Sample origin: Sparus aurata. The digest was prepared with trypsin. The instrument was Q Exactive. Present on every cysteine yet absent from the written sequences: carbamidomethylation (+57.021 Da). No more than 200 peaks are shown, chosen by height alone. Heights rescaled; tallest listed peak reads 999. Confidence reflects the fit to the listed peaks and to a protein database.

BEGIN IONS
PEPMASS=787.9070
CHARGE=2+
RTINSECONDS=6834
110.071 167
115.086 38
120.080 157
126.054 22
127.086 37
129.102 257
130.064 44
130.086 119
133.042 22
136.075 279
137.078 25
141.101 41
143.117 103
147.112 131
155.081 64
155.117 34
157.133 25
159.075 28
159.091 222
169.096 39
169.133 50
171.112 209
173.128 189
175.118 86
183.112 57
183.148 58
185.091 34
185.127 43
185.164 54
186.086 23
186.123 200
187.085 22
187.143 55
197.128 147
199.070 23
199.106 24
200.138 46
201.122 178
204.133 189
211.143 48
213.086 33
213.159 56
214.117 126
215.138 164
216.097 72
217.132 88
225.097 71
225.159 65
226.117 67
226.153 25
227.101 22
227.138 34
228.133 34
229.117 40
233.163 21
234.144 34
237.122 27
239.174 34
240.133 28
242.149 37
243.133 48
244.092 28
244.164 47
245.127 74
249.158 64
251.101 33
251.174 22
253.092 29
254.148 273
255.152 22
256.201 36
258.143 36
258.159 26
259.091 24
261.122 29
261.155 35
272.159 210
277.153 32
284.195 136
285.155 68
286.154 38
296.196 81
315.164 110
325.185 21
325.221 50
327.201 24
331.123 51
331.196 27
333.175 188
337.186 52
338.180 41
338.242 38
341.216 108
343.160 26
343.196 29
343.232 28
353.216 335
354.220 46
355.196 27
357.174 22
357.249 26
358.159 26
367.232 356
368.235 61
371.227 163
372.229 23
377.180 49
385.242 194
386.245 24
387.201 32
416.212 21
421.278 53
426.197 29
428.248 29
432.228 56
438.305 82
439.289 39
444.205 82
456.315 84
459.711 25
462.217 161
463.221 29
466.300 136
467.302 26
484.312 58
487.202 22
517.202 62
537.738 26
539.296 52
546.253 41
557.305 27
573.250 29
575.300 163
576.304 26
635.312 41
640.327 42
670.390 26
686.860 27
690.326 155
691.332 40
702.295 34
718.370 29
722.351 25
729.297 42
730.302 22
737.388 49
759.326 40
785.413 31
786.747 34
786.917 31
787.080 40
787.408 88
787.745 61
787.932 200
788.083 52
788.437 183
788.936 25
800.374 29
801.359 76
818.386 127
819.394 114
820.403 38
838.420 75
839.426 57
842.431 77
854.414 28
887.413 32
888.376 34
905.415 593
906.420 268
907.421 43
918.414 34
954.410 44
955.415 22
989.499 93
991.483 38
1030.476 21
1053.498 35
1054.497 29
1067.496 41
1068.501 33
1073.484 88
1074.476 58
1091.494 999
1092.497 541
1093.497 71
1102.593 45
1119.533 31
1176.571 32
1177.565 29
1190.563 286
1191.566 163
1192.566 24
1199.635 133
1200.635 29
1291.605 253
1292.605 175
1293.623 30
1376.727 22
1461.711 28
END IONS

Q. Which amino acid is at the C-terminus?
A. Lysine, symbol K.

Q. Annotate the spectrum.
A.
147.112,y1
204.133,y2
333.175,y3
462.217,y4
575.300,y5
690.326,y6
818.386,y7
905.415,y8
1091.494,y9
546.253,y9 2+
1190.563,y10
1291.605,y11
1461.711,y13
171.112,b2
284.195,b3
385.242,b4
484.312,b5
670.390,b6
129.102,y1-H2O
130.086,y1-NH3
186.123,y2-H2O
315.164,y3-H2O
444.205,y4-H2O
800.374,y7-H2O
801.359,y7-NH3
887.413,y8-H2O
1073.484,y9-H2O
537.738,y9-NH3 2+
722.351,y13-H2O 2+
367.232,b4-H2O
466.300,b5-H2O
143.117,a2
256.201,a3
357.249,a4
456.315,a5
173.128,int(TV-CO)
183.112,int(TV-H2O)
187.143,int(IT-CO)
197.128,int(IT-H2O)
201.122,int(TV)
215.138,int(IT)
216.097,int(SQ)
229.117,int(DL)
243.133,int(LE)
244.092,int(QD)
254.148,int(GIT-H2O)
258.159,int(VW-CO)
259.091,int(EE)
272.159,int(GIT)
286.154,int(VW)
331.123,int(SQD)
357.174,int(QDL)
358.159,int(DLE)
371.227,int(GITV)
387.201,int(TVW)
487.202,int(DLEE)
517.202,int(WSQD)
159.091,imm(W)
255.152,int(GIT-H2O) M+1
368.235,b4-H2O M+1
372.229,int(GITV) M+1
386.245,b4 M+1
463.221,y4 M+1
467.302,b5-H2O M+1
576.304,y5 M+1
691.332,y6 M+1
819.394,y7 M+1
820.403,y7 M+2
906.420,y8 M+1
907.421,y8 M+2
1092.497,y9 M+1
1093.497,y9 M+2
1191.566,y10 M+1
1192.566,y10 M+2
1292.605,y11 M+1

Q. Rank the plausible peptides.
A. LGITVWSQDLEEGK
ID confidence: 99%
Also possible: n/a

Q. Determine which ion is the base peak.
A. m/z 1091.494 is assigned as y9, that is, the last 9 residues (WSQDLEEGK), charge 1+.